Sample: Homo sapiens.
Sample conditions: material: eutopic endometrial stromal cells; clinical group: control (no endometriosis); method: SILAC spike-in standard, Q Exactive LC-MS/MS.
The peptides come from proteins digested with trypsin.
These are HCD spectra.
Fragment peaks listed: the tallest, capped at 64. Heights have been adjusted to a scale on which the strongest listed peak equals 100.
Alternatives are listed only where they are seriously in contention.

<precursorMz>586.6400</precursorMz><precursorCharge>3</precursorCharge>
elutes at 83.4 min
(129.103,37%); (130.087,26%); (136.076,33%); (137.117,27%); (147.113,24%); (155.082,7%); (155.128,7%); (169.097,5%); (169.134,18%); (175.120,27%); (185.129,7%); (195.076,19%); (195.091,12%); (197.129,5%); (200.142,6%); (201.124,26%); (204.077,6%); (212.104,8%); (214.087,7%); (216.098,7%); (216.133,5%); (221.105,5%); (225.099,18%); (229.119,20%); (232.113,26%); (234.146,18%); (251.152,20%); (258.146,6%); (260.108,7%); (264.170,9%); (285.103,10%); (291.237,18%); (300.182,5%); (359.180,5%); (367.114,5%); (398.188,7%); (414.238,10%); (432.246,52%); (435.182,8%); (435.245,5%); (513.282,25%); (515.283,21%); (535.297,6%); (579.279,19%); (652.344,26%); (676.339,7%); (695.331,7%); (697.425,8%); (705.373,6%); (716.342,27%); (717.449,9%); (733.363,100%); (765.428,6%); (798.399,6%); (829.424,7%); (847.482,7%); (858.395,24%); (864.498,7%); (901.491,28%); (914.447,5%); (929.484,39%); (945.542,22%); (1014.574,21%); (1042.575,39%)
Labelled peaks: {"y1-18": 129.103, "y1-17": 130.087, "Y immonium": 136.076, "y1": 147.113, "internal GP": 155.082, "internal PV-28": 169.134, "internal PV": 197.129, "y2-18": 216.133, "y2": 234.146, "internal LH": 251.152, "internal HM(ox)": 285.103, "internal LHM(ox)": 398.188, "y4-18": 414.238, "y4": 432.246, "b4": 513.282, "y5-64": 515.283, "y5": 579.279, "y6-64": 652.344, "b5": 676.339, "a6": 705.373, "y6": 716.342, "b6": 733.363, "y7-64": 765.428, "y7": 829.424, "y8-64": 864.498, "a8": 901.491, "b8": 929.484, "a9": 1014.574, "b9": 1042.575}
Likeliest peptide: LRNEYGPVLHM(ox)PTSK [99%]
Theoretical neutral mass: 1756.8930 Da
Matched intensity: 62%
Bond coverage: 9 of 14
Taxon: Homo sapiens